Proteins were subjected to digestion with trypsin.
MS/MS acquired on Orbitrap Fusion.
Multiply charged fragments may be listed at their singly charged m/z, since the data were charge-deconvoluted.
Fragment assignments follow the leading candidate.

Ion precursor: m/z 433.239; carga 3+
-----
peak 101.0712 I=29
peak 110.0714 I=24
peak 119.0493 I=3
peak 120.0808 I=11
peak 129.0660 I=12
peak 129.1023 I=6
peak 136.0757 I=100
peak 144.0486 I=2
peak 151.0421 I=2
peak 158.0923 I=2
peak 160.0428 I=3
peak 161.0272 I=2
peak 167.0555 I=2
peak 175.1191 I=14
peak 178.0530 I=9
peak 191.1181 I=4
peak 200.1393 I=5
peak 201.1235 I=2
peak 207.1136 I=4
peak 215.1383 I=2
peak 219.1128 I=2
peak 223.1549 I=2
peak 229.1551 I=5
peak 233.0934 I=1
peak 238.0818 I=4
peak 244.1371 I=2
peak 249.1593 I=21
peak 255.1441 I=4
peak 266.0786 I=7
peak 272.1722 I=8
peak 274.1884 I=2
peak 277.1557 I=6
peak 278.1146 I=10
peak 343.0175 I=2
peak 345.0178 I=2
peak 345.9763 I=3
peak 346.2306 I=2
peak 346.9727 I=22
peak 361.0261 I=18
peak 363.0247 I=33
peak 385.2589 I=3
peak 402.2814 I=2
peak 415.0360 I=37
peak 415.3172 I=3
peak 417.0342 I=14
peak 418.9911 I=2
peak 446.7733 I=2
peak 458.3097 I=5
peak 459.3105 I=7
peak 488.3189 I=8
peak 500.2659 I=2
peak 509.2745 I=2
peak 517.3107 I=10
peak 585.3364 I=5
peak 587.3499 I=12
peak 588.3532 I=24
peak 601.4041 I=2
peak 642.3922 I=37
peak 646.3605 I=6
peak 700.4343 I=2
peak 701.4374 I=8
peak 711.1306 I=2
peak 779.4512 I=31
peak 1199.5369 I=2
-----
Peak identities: {"y1": 175.12, "y2": 272.17, "y3": 385.26, "y6": 642.39, "y7": 779.45, "y8^2": 446.77, "b2": 129.07, "y1-17": 158.09, "y2-17": 255.14, "a2": 101.07, "internal-SL": 201.12, "internal-YN": 278.11, "Imm-H": 110.07, "Imm-Y": 136.08}
Hits:
#1 GAYNLHGSLLPR | 0.99
Modified residues: none
Elemental formula: C58H92N18O16
Calculated monoisotopic mass: 1296.6939 Da
Share of listed intensity explained: 45%
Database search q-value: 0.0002
Observed mass: 1296.695 Da